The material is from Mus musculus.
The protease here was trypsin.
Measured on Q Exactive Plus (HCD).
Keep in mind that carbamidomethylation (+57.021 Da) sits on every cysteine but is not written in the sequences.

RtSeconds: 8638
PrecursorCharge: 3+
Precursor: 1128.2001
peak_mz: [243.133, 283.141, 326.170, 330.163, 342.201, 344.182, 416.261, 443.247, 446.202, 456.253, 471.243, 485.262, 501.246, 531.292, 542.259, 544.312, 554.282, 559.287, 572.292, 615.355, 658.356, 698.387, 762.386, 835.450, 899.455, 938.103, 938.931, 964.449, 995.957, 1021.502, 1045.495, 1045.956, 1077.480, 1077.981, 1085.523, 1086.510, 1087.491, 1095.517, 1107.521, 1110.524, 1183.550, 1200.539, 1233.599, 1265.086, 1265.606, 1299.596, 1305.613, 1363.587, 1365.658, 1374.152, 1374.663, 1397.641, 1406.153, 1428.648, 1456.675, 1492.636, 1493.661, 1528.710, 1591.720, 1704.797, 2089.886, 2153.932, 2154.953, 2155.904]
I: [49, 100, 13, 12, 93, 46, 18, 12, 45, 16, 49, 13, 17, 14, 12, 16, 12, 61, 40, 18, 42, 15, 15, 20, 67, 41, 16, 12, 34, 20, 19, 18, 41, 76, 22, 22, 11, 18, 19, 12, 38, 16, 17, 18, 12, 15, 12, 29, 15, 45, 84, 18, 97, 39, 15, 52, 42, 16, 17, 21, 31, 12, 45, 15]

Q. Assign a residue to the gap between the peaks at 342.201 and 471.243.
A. For a gap of 129.042, the match is glutamate (E), with residue mass 129.043.

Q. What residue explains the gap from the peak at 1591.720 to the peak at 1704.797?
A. Gap: 113.077 | Match: leucine or isoleucine (L/I) | Residue mass: 113.084

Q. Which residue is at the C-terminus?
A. Arginine (R).

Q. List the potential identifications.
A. DLLETPGQYLVYNGDLVEYDADHM(ox)AQLQR
Est. probability: 99%
Runners-up: none found

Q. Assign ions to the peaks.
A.
LE internal	243.133
PGQ internal	283.141
LET-H2O internal	326.170
b_3	342.201
LET internal	344.182
y_3	416.261
a_4	443.247
PGQY internal	446.202
b_4	471.243
y_4	544.312
b_5-H2O	554.282
PGQYL internal	559.287
b_5	572.292
y_5	615.355
PGQYLV internal	658.356
y_6	762.386
y_7-CH4SO	835.450
y_7	899.455
y_16²⁺	938.931
y_17²⁺	995.957
y_18²⁺	1077.480
y_18²⁺ 13C	1077.981
y_9	1085.523
y_20²⁺	1183.550
y_10	1200.539
y_21²⁺	1265.086
y_11-CH4SO	1299.596
y_11	1363.587
y_24-CH4SO²⁺	1374.152
y_24-CH4SO²⁺ 13C	1374.663
y_24-NH3²⁺	1397.641
y_24²⁺	1406.153
y_12-CH4SO	1428.648
y_25²⁺	1456.675
y_12	1492.636
y_13	1591.720
y_14	1704.797
y_18	2153.932

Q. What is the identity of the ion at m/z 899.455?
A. That peak, m/z 899.455, is y_7: the last 7 residues (HMAQLQR), charge 1+.

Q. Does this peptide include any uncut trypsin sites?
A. No, none.